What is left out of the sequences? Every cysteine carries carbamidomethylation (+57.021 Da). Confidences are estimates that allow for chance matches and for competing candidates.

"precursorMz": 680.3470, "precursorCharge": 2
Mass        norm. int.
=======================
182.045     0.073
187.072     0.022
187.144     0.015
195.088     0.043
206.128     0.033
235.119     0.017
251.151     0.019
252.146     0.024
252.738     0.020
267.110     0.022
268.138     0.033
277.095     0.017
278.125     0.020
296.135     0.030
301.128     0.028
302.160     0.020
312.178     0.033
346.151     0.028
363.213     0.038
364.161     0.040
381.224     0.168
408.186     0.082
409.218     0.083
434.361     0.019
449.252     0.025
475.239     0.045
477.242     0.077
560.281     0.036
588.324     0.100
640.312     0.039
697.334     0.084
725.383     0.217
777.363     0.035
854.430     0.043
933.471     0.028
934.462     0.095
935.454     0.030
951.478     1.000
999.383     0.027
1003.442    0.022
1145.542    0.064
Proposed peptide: LTGHPEHLYHR - very strong, 99%
Modifications: none; Molecular formula: C61H90N20O16; Calculated monoisotopic mass: 1358.6844 Da; Error: -3.6 ppm; Bond coverage: 7 of 10; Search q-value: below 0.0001; Source protein: Cytochrome c oxidase subunit 10 (LMXM_23_0370, E9AW41); Protein positions: 106-116; Observed mass: 1358.679 Da
Peak labels: 312.18 y2; 475.24 y3; 588.32 y4; 725.38 y5; 854.43 y6; 951.48 y7; 1145.54 y9; 409.22 b4; 933.47 y7-H2O; 934.46 y7-NH3; 187.14 a2; 381.22 a4; 195.09 int GH; 235.12 int HP; 251.15 int HL; 267.11 int EH; 278.13 int TGH-H2O; 296.14 int TGH; 301.13 int YH; 346.15 int HPE-H2O; 364.16 int HPE; 477.24 int PEHL; 640.31 int PEHLY; 777.36 int PEHLYH

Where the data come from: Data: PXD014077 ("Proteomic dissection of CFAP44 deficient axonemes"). Species: Leishmania mexicana MHOM/GT/2001/U1103. Experimental condition: strain: MHOM/GT/2001/U1103 Cas9 T7; material: flagellar skeletons (axonemes) of promastigotes; genotype: parental (Cas9 T7); extract: detergent- and salt-insoluble flagellar skeleton fraction. The proteins underwent trypsin digestion. MS instrument: Q Exactive | fragmentation: HCD.